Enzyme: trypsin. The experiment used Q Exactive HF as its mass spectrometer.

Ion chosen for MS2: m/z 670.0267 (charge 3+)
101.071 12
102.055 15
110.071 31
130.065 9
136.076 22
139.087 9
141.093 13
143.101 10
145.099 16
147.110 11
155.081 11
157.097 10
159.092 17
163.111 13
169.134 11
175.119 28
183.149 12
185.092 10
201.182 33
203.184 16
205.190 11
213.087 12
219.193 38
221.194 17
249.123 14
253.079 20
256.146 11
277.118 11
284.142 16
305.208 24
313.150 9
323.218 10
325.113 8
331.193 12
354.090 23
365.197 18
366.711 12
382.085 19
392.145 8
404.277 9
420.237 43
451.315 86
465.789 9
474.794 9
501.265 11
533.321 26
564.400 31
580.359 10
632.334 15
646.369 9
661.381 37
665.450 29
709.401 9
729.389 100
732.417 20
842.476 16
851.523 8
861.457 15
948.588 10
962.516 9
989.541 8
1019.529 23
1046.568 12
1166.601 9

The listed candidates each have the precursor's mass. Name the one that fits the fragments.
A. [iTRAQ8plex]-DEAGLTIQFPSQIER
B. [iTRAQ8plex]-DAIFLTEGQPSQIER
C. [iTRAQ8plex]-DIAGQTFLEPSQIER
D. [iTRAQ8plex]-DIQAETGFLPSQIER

D, peptide [iTRAQ8plex]-DIQAETGFLPSQIER. Matched b and y ions by option: 5 for A, 5 for B, 7 for C and 15 for D.

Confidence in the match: firm
Peak labels: 175.119 [y1], 632.334 [y5], 729.389 [y6], 365.197 [y6^2], 842.476 [y7], 989.541 [y8], 1046.568 [y9], 420.237 [b1], 533.321 [b2], 661.381 [b3], 732.417 [b4], 861.457 [b5], 962.516 [b6], 1019.529 [b7], 1166.601 [b8], 313.150 [internal PSQ], 101.071 [immonium Q], 102.055 [immonium E]